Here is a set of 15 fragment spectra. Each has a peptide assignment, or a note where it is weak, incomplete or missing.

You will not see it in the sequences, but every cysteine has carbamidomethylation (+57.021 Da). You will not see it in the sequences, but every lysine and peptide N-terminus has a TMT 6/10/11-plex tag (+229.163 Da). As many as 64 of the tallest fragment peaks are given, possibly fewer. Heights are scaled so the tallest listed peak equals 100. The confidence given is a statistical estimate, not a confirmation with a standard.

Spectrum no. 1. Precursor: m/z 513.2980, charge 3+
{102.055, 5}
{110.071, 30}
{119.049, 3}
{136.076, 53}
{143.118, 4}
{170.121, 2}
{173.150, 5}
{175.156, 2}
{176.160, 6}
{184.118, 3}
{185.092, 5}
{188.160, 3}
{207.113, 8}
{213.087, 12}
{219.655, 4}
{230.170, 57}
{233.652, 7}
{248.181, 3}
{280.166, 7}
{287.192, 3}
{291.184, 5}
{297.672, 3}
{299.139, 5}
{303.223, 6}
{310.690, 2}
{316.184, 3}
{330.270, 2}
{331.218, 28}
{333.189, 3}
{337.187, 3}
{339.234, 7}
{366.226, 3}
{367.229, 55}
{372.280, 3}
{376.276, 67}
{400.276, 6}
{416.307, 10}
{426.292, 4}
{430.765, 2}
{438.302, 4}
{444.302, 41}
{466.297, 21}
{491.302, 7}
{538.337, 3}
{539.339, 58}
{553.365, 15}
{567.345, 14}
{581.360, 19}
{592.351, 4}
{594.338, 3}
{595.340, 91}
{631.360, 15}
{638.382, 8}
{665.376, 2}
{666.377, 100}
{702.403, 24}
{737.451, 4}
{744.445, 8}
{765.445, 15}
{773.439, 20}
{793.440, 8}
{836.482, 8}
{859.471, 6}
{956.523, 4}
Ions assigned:
- y1 +K, 376.276
- y2 +Y, 539.339
- y3 +Y, 702.403
- y4 +A, 773.439
- b1 +H, 367.229
- b1 2+, 184.118
- b2 +V, 466.297
- b2 2+, 233.652
- b3 +E, 595.340
- b4 +A, 666.377
- b5 +V, 765.445
- b6 +A, 836.482
- a1, 339.234
- a2, 438.302
- a3, 567.345
- a4, 638.382
- a5, 737.451
- immonium E, 102.055
- immonium H, 110.071
- immonium Y, 136.076
- whole tag, 230.170
Sequence: HVEAVAYYK (secure, 99%)

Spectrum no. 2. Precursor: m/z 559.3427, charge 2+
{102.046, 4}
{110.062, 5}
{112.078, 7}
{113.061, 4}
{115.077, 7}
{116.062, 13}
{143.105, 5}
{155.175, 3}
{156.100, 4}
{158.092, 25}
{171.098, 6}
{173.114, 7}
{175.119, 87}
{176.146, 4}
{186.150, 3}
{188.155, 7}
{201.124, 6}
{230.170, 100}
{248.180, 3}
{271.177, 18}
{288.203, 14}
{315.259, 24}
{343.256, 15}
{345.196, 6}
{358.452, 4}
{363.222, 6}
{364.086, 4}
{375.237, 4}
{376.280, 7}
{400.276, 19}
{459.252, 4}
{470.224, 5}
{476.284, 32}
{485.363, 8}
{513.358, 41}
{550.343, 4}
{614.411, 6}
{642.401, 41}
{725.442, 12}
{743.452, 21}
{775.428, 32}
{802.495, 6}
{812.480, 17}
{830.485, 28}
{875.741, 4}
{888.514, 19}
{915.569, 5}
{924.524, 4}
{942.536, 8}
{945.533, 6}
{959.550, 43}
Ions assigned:
- y1 +R, 175.119
- y2 +L, 288.203
- y3 +S, 375.237
- y4 +T, 476.284
- y7 +GLE, 775.428
- b1 +I, 343.256
- b2 +G, 400.276
- b3 +L, 513.358
- b4 +E, 642.401
- b5 +T, 743.452
- b6 +S, 830.485
- y1-NH3, 158.092
- y2-NH3, 271.177
- y4-NH3, 459.252
- b5-H2O, 725.442
- b6-H2O, 812.480
- a1, 315.259
- a3, 485.363
- a4, 614.411
- precursor-H2O 2+, 550.343
- internal-SL, 201.124
- whole tag, 230.170
Sequence: IGLETSLR (secure, 99%)

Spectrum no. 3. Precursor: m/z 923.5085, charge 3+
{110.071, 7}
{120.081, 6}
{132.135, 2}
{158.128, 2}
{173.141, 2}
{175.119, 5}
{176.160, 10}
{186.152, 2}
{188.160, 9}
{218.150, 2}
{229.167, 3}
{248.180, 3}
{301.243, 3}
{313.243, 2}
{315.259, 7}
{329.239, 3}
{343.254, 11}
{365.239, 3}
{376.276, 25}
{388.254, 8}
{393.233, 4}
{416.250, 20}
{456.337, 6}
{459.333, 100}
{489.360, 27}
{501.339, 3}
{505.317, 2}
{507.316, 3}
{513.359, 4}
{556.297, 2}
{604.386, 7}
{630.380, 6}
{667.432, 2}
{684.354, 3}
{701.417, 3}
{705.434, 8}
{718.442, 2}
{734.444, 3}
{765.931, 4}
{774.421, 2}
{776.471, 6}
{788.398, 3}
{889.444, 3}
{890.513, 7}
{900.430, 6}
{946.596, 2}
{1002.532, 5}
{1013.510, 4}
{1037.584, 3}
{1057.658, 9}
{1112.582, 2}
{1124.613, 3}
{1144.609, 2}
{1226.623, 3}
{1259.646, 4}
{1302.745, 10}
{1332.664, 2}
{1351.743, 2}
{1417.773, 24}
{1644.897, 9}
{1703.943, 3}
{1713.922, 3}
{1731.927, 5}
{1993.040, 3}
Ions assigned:
- y1 +K, 376.276
- y2 +L, 489.360
- y3 +D, 604.386
- y4 +T, 705.434
- y5 +A, 776.471
- y6 +N, 890.513
- y7 +F, 1037.584
- y8 +S, 1124.613
- y10 +LN, 1351.743
- b1 +W, 416.250
- b3 +IT, 630.380
- b4 +A, 701.417
- b7 +KED, 1302.745
- b8 +D, 1417.773
- b9 2+ +L, 765.931
- b10 +N, 1644.897
- b11 +S, 1731.927
- b13 +FN, 1993.040
- b11-H2O, 1713.922
- a1, 388.254
- a2, 501.339
- a11, 1703.943
- immonium F, 120.081
Sequence: WITAKEDDLNSFNATDLK (secure, 99%)

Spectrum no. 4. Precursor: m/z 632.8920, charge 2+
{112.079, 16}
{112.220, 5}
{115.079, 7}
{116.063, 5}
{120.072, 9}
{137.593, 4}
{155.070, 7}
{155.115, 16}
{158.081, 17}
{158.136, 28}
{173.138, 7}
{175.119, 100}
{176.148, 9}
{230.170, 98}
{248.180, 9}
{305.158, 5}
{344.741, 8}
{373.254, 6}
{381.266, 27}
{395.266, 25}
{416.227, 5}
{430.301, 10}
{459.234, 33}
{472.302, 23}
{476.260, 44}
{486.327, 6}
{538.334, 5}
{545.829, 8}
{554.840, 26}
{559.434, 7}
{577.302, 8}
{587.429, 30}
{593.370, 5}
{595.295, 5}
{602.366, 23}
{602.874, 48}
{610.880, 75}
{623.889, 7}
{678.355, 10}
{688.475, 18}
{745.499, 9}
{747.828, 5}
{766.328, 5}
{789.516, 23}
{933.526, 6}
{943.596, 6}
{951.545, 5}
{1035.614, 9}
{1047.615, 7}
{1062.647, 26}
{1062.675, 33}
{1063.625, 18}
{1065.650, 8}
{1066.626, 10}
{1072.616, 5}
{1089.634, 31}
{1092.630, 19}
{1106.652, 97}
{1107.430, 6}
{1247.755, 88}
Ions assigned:
- y1 +R, 175.119
- y4 +PGF, 476.260
- y6 +TT, 678.355
- b1 +K, 587.429
- b2 +T, 688.475
- b3 +T, 789.516
- b5 +PG, 943.596
- b5 2+, 472.302
- y2-NH3, 305.158
- y4-NH3, 459.234
- a1, 559.434
- precursor-H2O 2+, 623.889
- whole tag, 230.170
Sequence: KTTPGFR (probable, 95%)

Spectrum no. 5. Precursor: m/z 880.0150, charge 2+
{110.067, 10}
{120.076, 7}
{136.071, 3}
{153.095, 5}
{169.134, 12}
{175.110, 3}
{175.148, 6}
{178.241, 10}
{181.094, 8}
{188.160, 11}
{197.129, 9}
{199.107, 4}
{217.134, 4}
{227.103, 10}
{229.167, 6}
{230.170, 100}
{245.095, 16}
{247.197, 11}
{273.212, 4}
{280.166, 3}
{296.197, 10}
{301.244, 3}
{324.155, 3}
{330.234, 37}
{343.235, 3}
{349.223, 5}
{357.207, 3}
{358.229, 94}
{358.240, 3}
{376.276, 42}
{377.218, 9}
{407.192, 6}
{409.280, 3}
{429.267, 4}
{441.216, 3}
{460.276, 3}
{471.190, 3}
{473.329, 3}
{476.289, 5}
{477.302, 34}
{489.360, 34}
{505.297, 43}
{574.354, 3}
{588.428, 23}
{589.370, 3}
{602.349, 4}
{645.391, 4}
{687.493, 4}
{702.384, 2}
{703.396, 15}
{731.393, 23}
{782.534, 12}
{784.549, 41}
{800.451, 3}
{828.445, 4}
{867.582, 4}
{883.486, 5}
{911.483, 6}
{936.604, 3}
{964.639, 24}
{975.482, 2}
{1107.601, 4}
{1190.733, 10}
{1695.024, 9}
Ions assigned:
- y1 +K, 376.276
- y2 +L, 489.360
- y3 +V, 588.428
- y4 +V, 687.493
- y5 +P, 784.549
- b1 +Q, 358.229
- b2 +F, 505.297
- b3 +P, 602.349
- b4 +E, 731.393
- b5 +P, 828.445
- b6 +M(ox), 975.482
- y6-CH4SO, 867.582
- y7-CH4SO, 964.639
- y9-CH4SO, 1190.733
- b6-CH4SO, 911.483
- b8-CH4SO, 1107.601
- a1, 330.234
- a2, 477.302
- a3, 574.354
- a4, 703.396
- a5, 800.451
- internal-PV-CO, 169.134
- internal-PV, 197.129
- internal-PE-CO, 199.107
- internal-PE, 227.103
- internal-PM(ox), 245.095
- internal-PVV, 296.197
- internal-PEP, 324.155
- internal-PVVL, 409.280
- internal-PM(ox)PV, 441.216
- internal-PEPM(ox), 471.190
- whole tag, 230.170
Sequence: QFPEPM(ox)PVVLK (secure, 99%)

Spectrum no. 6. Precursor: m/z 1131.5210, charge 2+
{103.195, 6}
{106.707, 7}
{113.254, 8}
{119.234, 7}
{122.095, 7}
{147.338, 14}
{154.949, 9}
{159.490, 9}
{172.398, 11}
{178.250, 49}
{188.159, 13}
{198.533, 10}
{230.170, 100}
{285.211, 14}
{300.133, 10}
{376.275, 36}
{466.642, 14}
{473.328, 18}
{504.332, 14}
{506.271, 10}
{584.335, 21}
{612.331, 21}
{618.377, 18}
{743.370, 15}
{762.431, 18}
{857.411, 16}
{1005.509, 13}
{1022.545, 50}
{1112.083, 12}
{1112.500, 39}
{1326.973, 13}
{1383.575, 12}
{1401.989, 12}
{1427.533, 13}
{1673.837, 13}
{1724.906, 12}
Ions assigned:
- y1 +K, 376.275
- y2 +Q, 504.332
- y4 +GG, 618.377
- y6 +GS, 762.431
- y8 +PY, 1022.545
- y8-NH3, 1005.509
- b6-CH4SO, 612.331
- whole tag, 230.170
Sequence: M(ox)GGGGAM(ox)NMGDPYGSGGQK (outside chance, 35%); alternatively MGGGGAM(ox)NM(ox)GDPYGSGGQK (outside chance, 30%); alternatively M(ox)GGGGAMNM(ox)GDPYGSGGQK (outside chance, 20%)

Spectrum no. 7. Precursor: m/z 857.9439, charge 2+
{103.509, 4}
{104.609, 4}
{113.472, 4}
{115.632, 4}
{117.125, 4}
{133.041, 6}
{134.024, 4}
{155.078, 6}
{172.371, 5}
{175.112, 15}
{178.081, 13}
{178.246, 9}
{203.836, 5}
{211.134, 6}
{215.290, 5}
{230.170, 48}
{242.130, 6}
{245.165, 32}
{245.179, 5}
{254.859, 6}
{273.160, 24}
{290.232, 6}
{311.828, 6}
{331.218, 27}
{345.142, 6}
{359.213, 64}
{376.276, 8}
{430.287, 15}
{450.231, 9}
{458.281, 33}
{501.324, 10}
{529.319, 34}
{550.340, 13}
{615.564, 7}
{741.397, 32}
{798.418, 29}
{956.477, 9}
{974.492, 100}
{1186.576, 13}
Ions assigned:
- y4, 450.231
- y9, 974.492
- y11 +PD, 1186.576
- b1 +E, 359.213
- b2 +V, 458.281
- b3 +A, 529.319
- b5 +PD, 741.397
- b6 +G, 798.418
- y9-H2O, 956.477
- a1, 331.218
- a2, 430.287
- a3, 501.324
- internal-QES, 345.142
- whole tag, 230.170
Sequence: EVAPDGPLQESSTR (probable, 90%)

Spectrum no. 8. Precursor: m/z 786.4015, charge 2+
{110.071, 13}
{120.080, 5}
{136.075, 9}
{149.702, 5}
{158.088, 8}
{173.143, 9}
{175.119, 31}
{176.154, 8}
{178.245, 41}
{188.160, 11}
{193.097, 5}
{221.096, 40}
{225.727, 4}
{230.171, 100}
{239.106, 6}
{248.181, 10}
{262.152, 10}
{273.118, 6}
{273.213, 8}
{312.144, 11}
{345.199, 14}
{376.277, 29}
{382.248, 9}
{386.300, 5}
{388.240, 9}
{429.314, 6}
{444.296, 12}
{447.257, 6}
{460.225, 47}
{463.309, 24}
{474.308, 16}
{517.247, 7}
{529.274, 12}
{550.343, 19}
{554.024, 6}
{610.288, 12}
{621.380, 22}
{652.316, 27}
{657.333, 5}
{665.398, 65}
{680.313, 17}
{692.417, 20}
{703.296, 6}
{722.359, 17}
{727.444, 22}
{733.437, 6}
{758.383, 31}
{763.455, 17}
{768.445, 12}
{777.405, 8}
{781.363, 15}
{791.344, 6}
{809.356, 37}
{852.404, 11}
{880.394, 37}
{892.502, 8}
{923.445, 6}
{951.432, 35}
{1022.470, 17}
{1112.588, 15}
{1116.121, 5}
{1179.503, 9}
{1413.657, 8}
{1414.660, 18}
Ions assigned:
- y1 +K, 376.277
- y2 +S, 463.309
- y3 +S, 550.343
- y4 +A, 621.380
- y5 +A, 692.417
- y6 +A, 763.455
- y7 +E, 892.502
- y9 +GY, 1112.588
- b1 +D, 345.199
- b2 +D, 460.225
- b3 +G, 517.247
- b4 +Y, 680.313
- b5 +E, 809.356
- b6 +A, 880.394
- b7 +A, 951.432
- b8 +A, 1022.470
- b5-H2O, 791.344
- a4, 652.316
- a5, 781.363
- a6, 852.404
- precursor-H2O 2+, 777.405
- immonium Y, 136.075
- whole tag, 230.171
Sequence: DDGYEAAASSK (secure, 99%)

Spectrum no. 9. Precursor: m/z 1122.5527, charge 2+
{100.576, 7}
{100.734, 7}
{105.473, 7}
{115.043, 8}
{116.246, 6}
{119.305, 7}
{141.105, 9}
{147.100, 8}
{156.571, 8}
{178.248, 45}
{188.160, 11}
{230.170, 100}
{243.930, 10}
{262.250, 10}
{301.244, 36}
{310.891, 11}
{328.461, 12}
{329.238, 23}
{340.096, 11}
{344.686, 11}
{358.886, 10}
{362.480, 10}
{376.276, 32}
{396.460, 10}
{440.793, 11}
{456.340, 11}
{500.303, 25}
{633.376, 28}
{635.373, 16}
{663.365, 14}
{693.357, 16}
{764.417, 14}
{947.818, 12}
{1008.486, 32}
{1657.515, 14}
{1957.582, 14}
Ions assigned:
- y1 +K, 376.276
- y3 +QE, 633.376
- b1 +V, 329.238
- b3 +GN, 500.303
- b4 +Y, 663.365
- b7 +ETD, 1008.486
- a1, 301.244
- a4, 635.373
- whole tag, 230.170
Sequence: VGNYETDTNSSVDQEK (probable, 90%)

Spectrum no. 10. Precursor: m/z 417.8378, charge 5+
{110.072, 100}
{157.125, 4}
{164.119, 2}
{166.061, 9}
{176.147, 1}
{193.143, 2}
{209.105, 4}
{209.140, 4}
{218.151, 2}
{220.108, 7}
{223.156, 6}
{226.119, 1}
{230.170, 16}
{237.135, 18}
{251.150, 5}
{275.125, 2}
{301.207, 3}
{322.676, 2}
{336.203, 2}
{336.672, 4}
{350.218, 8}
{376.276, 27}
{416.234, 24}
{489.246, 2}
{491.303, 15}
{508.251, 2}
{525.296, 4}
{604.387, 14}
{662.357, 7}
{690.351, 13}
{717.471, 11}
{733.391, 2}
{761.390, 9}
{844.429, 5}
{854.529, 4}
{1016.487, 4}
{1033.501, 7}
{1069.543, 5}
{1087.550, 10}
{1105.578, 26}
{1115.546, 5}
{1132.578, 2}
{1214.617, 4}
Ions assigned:
- y1 +K, 376.276
- y2 +D, 491.303
- y3 +I, 604.387
- y4 +L, 717.471
- y5 +H, 854.529
- b1 +A, 301.207
- b2 +D, 416.234
- b4 +HH, 690.351
- b5 +A, 761.390
- b8 +TNG, 1033.501
- b9 +V, 1132.578
- b4-H2O 2+, 336.672
- b6-H2O, 844.429
- b8-H2O 2+, 508.251
- b9-NH3, 1115.546
- b10-NH3, 1214.617
- a3, 525.296
- a4, 662.357
- a5, 733.391
- internal-HA, 209.105
- internal-VH-CO, 209.140
- internal-HL-CO, 223.156
- internal-VH, 237.135
- internal-HL, 251.150
- internal-HH, 275.125
- internal-VVH, 336.203
- internal-VHL, 350.218
- immonium H, 110.072
- whole tag, 230.170
Sequence: ADHHATNGVVHLIDK (secure, 99%)

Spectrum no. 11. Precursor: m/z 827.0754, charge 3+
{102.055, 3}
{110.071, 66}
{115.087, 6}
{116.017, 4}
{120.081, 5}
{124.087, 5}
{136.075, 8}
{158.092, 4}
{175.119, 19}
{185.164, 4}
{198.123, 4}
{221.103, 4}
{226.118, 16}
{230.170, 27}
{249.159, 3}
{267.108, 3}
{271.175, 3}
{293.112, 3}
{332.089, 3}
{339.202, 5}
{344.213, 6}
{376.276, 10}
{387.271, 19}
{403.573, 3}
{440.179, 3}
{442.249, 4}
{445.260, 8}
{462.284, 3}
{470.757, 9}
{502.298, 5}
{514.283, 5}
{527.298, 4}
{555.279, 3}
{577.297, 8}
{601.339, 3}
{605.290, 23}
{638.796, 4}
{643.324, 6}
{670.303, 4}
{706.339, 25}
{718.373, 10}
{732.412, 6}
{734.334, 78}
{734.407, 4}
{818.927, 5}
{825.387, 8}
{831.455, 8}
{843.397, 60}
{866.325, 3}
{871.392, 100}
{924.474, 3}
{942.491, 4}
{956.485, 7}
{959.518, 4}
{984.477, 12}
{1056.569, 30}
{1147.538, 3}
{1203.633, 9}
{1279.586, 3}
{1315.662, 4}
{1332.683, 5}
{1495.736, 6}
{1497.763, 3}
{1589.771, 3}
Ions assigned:
- y1 +R, 175.119
- y3 +VI, 387.271
- y4 +D, 502.298
- y6 +SE, 718.373
- y7 +L, 831.455
- y8 +Q, 959.518
- y9 +P, 1056.569
- y10 +F, 1203.633
- y11 +E, 1332.683
- y12 +Y, 1495.736
- b1 +N, 344.213
- b2 +T, 445.260
- b3 +C, 605.290
- b4 +E, 734.334
- b5 +H, 871.392
- b6 +I, 984.477
- b7 +Y, 1147.538
- b8 2+ +E, 638.796
- y1-NH3, 158.092
- y2-NH3, 271.175
- y8-NH3, 942.491
- y11-NH3, 1315.662
- a3, 577.297
- a4, 706.339
- a5, 843.397
- a6, 956.485
- internal-PQ-CO, 198.123
- internal-PQ, 226.118
- internal-EH, 267.108
- internal-YE, 293.112
- internal-PQL, 339.202
- internal-YEF, 440.179
- internal-PQLSE, 555.279
- internal-PQLSED, 670.303
- immonium E, 102.055
- immonium H, 110.071
- immonium F, 120.081
- immonium Y, 136.075
- whole tag, 230.170
Sequence: NTCEHIYEFPQLSEDVIR (secure, 99%)

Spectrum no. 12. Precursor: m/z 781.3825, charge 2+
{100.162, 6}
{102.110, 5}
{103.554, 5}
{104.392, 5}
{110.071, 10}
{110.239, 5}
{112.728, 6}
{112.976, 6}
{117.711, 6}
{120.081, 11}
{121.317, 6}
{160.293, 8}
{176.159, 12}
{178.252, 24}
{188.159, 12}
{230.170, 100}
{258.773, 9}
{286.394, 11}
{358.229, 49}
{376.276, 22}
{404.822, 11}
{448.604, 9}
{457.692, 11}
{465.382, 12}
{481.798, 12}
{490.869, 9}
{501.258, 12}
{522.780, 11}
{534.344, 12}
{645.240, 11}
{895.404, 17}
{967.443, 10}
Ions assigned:
- y1 +K, 376.276
- b1 +Q, 358.229
- b5, 895.404
- whole tag, 230.170
Sequence: QMYQDCMK (probable, 90%)

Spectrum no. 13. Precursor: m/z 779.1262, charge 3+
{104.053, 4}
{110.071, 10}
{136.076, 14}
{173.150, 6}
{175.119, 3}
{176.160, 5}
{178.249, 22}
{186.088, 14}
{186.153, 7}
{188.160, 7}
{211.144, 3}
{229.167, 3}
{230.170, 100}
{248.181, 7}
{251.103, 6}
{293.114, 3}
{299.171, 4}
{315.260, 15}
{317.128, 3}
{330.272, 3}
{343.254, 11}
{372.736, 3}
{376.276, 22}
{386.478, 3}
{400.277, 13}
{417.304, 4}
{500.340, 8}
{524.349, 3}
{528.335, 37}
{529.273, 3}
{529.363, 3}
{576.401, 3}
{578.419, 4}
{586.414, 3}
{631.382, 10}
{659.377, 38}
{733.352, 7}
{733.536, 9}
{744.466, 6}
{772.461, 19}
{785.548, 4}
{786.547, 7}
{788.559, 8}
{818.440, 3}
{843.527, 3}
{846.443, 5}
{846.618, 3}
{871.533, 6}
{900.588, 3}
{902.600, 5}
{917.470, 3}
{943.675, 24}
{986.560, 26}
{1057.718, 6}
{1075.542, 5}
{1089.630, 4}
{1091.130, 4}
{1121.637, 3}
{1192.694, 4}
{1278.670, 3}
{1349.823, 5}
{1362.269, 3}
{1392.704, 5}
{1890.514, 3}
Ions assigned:
- y1 +K, 376.276
- y2 +K, 733.536
- y3 +L, 846.618
- y4 +P, 943.675
- y5 +N, 1057.718
- y5 2+, 529.363
- y7 +YE, 1349.823
- b1 +L, 343.254
- b2 +G, 400.277
- b3 +Q, 528.335
- b4 +M, 659.377
- b5 +I, 772.461
- b6 +V, 871.533
- b7 +D, 986.560
- b9 +YE, 1278.670
- b10 +N, 1392.704
- a1, 315.260
- a3, 500.340
- a4, 631.382
- a5, 744.466
- internal-GQ, 186.088
- internal-PL, 211.144
- internal-YE, 293.114
- internal-GQM, 317.128
- immonium M, 104.053
- immonium Y, 136.076
- whole tag, 230.170
Sequence: LGQMIVDYENPLKK (secure, 99%)

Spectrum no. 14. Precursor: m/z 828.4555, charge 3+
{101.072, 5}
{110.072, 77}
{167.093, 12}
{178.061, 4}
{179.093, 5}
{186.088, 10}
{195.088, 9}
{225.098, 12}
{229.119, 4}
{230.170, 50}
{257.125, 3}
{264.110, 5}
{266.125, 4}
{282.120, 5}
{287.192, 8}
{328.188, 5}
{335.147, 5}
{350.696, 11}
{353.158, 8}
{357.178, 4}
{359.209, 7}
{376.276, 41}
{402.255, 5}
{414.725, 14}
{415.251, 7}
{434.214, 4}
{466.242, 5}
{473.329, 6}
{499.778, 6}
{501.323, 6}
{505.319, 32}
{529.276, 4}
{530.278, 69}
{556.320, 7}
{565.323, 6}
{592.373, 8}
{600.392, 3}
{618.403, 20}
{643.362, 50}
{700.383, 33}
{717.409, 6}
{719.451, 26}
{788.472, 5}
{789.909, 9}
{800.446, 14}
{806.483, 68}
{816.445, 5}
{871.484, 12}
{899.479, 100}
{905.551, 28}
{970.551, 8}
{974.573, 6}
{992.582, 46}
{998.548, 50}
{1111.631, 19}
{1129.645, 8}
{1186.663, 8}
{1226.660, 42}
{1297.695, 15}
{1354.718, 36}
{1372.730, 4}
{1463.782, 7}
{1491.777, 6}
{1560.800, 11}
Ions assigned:
- y1 +K, 376.276
- y2 +E, 505.319
- y3 +L, 618.403
- y4 +T, 719.451
- y5 +S, 806.483
- y6 +V, 905.551
- y7 +S, 992.582
- y8 +H, 1129.645
- y8 2+, 565.323
- y9 +G, 1186.663
- y11 +DA, 1372.730
- b1 +G, 287.192
- b2 +Q, 415.251
- b3 +D, 530.278
- b4 +L, 643.362
- b5 +G, 700.383
- b7 +QA, 899.479
- b8 +V, 998.548
- b9 +L, 1111.631
- b10 +D, 1226.660
- b11 +A, 1297.695
- b12 +G, 1354.718
- b13 +H, 1491.777
- b14 2+ +S, 789.909
- y3-H2O, 600.392
- y5-H2O, 788.472
- y7-H2O, 974.573
- y8-H2O 2+, 556.320
- b14-H2O, 1560.800
- a7, 871.484
- a8, 970.551
- a13, 1463.782
- internal-GH-CO, 167.093
- internal-GQ, 186.088
- internal-GH, 195.088
- internal-HS, 225.098
- internal-DL, 229.119
- internal-GQA, 257.125
- internal-GHS-H2O, 264.110
- internal-AGH, 266.125
- internal-GHS, 282.120
- internal-VLD, 328.188
- internal-AGHS, 353.158
- internal-QDL, 357.178
- immonium Q, 101.072
- immonium H, 110.072
- whole tag, 230.170
Sequence: GQDLGQAVLDAGHSVSTLEK (secure, 99%)

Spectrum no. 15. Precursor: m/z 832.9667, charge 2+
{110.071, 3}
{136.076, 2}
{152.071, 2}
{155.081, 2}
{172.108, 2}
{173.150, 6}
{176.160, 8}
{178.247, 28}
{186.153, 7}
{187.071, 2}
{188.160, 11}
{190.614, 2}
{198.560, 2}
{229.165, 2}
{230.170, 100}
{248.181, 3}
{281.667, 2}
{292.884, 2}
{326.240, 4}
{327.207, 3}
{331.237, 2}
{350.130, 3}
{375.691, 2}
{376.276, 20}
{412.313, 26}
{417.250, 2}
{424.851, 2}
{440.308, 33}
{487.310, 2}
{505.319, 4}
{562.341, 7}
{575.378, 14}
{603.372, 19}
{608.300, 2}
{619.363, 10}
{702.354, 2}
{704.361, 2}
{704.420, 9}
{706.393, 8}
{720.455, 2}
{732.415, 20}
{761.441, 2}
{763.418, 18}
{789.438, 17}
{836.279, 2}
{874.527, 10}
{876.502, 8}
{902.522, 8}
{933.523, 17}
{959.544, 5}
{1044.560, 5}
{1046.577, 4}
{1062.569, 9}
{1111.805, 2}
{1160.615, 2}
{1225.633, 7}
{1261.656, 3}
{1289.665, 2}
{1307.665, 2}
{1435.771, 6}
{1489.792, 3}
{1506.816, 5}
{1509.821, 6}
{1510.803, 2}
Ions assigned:
- y1 +K, 376.276
- y2 +E, 505.319
- y3 +G, 562.341
- y4 +G, 619.363
- y5 +S, 706.393
- y6 +G, 763.418
- y7 +L, 876.502
- y8 +G, 933.523
- y9 +E, 1062.569
- y10 +Y, 1225.633
- b2 +PL, 440.308
- b3 +Y, 603.372
- b4 +E, 732.415
- b5 +G, 789.438
- b6 +L, 902.522
- b7 +G, 959.544
- b8 +S, 1046.577
- b10 +GG, 1160.615
- b11 +E, 1289.665
- y2-H2O, 487.310
- y9-H2O, 1044.560
- a2, 412.313
- a3, 575.378
- a4, 704.420
- a5, 761.441
- a6, 874.527
- internal-EG, 187.071
- immonium Y, 136.076
- whole tag, 230.170
Sequence: PLYEGLGSGGEK (secure, 99%)

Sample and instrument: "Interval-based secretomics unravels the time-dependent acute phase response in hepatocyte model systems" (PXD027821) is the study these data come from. In terms of species, the sample is from Homo sapiens. enzyme=trypsin. The peptides were measured on Q Exactive.